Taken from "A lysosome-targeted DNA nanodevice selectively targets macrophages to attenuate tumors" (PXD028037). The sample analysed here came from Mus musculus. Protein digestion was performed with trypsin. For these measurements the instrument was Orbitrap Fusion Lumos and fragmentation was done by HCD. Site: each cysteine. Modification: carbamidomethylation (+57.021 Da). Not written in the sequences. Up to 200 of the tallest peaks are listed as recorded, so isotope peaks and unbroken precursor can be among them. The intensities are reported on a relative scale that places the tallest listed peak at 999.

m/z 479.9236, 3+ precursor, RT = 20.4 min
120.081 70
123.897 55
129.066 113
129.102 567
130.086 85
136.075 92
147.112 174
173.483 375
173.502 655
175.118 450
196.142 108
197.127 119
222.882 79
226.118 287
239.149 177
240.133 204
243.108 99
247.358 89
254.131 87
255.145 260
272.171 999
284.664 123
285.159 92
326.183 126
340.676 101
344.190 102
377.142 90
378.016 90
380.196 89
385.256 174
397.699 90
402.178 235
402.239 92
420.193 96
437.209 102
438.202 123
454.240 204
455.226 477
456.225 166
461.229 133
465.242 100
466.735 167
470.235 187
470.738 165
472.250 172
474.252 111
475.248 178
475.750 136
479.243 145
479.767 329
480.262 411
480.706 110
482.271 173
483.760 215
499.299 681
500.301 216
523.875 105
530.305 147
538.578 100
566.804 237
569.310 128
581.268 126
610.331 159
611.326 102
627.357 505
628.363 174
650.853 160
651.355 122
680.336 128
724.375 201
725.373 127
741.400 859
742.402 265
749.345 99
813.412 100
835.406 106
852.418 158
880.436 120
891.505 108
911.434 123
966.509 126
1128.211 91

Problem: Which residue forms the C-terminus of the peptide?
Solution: Arginine, written R.

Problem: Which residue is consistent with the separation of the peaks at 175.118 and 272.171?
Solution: The gap comes to 97.053. The residue that fits is proline (P), residue mass 97.053.

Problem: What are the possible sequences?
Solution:
1. QKSQPQNQNIPR: 99%

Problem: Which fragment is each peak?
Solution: b2-18^2+ (120.081), y1 (175.118), internal QP (226.118), b2-18 (239.149), b2-17 (240.133), internal QN (243.108), y2-17 (255.145), y2 (272.171), b5^2+ (285.159), b3-18 (326.183), b6-17^2+ (340.676), b3 (344.190), y3 (385.256), b7-17^2+ (397.699), b4-18 (454.240), b4-17 (455.226), b8-18^2+ (461.229), b8^2+ (470.235), b8^2+ 13C (470.738), b4 (472.250), p-17^3+ (474.252), y8-17^2+ (475.248), y8-17^2+ 13C (475.750), y4-17 (482.271), y8^2+ (483.760), y4 (499.299), y4 13C (500.301), b5 (569.310), y5-17 (610.331), y5 (627.357), y5 13C (628.363), b6-17 (680.336), y6-17 (724.375), y6-17 13C (725.373), y6 (741.400), y6 13C (742.402), y7-17 (852.418), y8 (966.509)

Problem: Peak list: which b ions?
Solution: b3, b4, b5 and b8.

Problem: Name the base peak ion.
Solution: The m/z 272.171 peak is y2, meaning the last 2 residues (PR), charge 1+.

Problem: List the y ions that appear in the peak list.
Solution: y1, y2, y3, y4, y5, y6 and y8.

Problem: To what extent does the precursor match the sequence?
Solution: m/z (calc) = 479.9234; error = +0.4 ppm.